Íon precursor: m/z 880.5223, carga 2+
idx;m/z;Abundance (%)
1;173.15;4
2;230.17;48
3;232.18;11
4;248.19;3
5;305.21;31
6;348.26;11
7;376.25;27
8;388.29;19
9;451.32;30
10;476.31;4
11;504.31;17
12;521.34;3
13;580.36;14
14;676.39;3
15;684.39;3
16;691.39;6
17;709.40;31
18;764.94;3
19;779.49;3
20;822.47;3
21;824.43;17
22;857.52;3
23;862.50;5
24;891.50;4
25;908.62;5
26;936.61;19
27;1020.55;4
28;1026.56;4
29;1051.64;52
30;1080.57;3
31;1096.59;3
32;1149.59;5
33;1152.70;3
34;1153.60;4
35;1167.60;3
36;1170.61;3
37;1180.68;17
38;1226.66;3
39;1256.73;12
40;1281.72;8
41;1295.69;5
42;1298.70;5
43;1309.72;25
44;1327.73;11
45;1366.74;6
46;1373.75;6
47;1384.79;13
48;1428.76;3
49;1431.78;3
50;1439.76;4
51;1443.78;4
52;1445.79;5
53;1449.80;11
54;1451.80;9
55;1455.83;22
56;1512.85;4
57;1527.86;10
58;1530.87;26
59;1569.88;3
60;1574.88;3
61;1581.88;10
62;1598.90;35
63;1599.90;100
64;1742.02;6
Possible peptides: {"(tmtpro)-AQK(tmtpro)DEEK(tmtpro)": "secure, 99%"}
Elemental formula: C58[13C]21H133N13[15N]6O24
Precursor mass error: +0.2 ppm
Bonds covered: 6 of 6
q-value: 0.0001
From protein: Tropomyosin alpha-1 chain (Tpm1, P58771)
Organism: Mus musculus
Residues whose order the peaks leave open: none
Fragment ions: tag ion at 305.21; a1 at 348.26; b1 at 376.25; y1 at 451.32; a2 at 476.31; b2 at 504.31; y2 at 580.36; int(QK(tmtpro)D) at 676.39; y6-NH3++ at 684.39; y3-H2O at 691.39; y3 at 709.40; y4 at 824.43; a3 at 908.62; b3 at 936.61; b4 at 1051.64; b5 at 1180.68; y5 at 1256.73; a6 at 1281.72; b6 at 1309.72; y6 at 1384.79

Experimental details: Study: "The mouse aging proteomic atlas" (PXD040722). Species sampled: Mus musculus. The sample: strain: C57BL/6J; genotype: wild type; mixed in run: ages 6, 15, 24 and 30 months. The proteins underwent trypsin digestion. Analysis was carried out on Orbitrap Fusion Lumos.